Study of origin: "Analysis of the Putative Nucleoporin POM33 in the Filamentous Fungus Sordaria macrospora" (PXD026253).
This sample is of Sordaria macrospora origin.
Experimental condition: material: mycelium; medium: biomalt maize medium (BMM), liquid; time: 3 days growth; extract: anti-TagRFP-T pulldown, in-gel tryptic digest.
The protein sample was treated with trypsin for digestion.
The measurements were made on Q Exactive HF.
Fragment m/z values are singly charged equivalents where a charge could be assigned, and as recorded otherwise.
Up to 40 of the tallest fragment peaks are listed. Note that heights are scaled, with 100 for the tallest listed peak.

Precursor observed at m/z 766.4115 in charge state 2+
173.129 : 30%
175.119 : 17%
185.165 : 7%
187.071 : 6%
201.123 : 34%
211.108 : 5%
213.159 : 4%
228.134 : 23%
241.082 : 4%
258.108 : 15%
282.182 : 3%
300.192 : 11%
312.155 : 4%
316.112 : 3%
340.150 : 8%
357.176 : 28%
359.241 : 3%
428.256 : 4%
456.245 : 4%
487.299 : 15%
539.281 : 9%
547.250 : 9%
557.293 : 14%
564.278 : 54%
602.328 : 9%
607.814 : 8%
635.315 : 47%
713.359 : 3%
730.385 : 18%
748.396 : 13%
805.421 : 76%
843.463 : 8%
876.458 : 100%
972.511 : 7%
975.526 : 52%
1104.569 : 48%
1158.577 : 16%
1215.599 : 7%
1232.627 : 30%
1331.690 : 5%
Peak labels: y1 +R 175.119; y4 +PYE 564.278; y5 +A 635.315; y6 +L 748.396; y7 +G 805.421; y8 +A 876.458; y9 +V 975.526; y10 +E 1104.569; y11 +Q 1232.627; y12 +V 1331.690; b2 +SI 201.123; b3 +V 300.192; b5 +QE 557.293; y4-NH3 547.250; y6-H2O 730.385; y11-NH3 1215.599; y11-H2O 2+ 607.814; b3-H2O 282.182; b5-H2O 539.281; a2 173.129; internal-IV-CO 185.165; internal-IV 213.159; internal-VQ 228.134; internal-QE 258.108; internal-VQE 357.176; internal-VQEV 456.245
First choice: SIVQEVAGLAPYER
Probability: 99%
Modifications: none; Calculated mass: 1530.8042 Da; Error: +2.8 ppm; Intensity explained: 87%; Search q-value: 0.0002; Protein match: 60S ribosomal protein L36 (SMACR_04580, A0A8S9A4U4); Taxon: Sordaria macrospora; Observed mass: 1530.808 Da